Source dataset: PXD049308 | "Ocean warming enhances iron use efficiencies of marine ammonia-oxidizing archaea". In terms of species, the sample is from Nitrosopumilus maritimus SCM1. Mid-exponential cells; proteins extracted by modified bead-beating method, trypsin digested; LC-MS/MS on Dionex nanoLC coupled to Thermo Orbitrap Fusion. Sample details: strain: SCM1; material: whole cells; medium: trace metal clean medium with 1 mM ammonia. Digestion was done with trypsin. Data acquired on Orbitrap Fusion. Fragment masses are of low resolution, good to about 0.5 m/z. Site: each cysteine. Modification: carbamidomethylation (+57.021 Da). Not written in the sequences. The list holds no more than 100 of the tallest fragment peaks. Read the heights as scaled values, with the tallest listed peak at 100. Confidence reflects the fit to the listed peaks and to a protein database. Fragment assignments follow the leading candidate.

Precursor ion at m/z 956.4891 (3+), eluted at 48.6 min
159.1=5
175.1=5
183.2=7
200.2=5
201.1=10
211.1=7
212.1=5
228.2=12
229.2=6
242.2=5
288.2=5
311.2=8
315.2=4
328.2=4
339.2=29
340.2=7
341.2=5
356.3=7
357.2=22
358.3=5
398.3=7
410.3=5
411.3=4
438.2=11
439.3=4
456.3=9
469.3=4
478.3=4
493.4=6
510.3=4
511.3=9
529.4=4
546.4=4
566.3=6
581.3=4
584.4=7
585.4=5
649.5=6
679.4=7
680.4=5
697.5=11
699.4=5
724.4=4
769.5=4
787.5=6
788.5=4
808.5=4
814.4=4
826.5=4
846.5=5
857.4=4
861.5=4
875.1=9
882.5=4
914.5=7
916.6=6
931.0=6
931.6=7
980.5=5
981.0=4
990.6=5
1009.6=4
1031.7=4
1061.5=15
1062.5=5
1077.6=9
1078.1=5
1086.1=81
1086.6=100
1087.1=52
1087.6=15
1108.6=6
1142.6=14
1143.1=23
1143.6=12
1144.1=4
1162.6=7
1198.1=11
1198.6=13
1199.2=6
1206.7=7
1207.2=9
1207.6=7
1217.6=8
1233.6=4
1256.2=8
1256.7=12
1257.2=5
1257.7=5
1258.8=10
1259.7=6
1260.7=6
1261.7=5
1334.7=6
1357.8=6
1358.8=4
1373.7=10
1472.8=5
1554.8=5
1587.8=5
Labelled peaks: 175.1 = y1, 288.2 = y2, 546.4 = y4, 787.5 = y6, 916.6 = y7, 1031.7 = y8, 1258.8 = y11, 1357.8 = y12, 1472.8 = y13, 1587.8 = y14, 931.0 = y16++, 980.5 = y17++, 1086.1 = y19++, 1143.1 = y20++, 1206.7 = y21++, 1256.2 = y22++, 357.2 = b3, 456.3 = b4, 584.4 = b5, 697.5 = b6, 529.4 = y4-NH3, 769.5 = y6-H2O, 339.2 = b3-H2O, 438.2 = b4-H2O, 566.3 = b5-H2O, 990.6 = b9-NH3, 201.1 = a2, 159.1 = imm. W, 358.3 = b3 13C, 788.5 = y6 13C, 1259.7 = y11 13C, 1358.8 = y12 13C
Peptide candidates:
#1 EVQVQIPNVSWDDVGGLDELKEELR, 99%
Chemical formula: C125H199N33O44; Intensity explained: 36%; Bonds covered: 16 of 24; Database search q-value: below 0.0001; Source protein: AAA family ATPase, CDC48 subfamily (Nmar_0011, A9A502); Residues: 439-463; Taxon: Nitrosopumilus maritimus; Residues the ladder does not order: E1-Q3, P7-N8, S10-W11, G15-L17, L20-K21